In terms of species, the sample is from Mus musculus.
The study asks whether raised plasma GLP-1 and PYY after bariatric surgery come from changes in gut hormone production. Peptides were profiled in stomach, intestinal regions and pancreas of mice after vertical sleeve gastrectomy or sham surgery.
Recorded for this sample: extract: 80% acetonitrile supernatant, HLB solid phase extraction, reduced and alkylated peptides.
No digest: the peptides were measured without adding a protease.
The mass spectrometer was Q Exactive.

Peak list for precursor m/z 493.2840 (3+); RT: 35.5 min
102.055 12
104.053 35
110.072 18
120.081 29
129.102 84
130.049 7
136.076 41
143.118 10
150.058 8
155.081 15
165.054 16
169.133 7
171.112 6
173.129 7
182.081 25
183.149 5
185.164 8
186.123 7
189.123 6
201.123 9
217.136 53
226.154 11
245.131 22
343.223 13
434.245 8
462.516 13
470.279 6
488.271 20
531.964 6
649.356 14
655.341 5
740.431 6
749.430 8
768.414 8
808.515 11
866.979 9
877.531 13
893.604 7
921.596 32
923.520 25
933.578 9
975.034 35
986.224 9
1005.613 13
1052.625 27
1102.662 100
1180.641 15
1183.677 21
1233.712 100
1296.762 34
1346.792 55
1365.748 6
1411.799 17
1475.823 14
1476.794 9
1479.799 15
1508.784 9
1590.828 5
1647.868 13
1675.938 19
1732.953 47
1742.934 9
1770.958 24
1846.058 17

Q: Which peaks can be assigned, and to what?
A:
  182.08 y1
  749.43 y6
  877.53 y7
  1005.61 y8
  1102.66 y9
  1233.71 y10
  1346.79 y11
  245.13 b2
  1183.68 b10
  1296.76 b11
  217.14 a2
  226.15 int(PK)
  470.28 int(LMPK)
  104.05 immonium M
  136.08 immonium Y

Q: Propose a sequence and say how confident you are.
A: MLMPKKNRIAIY
How sure: high, 99%

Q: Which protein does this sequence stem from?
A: Small ribosomal subunit protein eS10 (Rps10, P63325), residues 1 to 12 (shared; other genes: 1).

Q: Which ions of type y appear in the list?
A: y1, y6, y7, y8, y9, y10 and y11.

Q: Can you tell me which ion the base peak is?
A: Ion y9 is the peak at m/z 1102.662: the last 9 residues (PKKNRIAIY), charge 1+.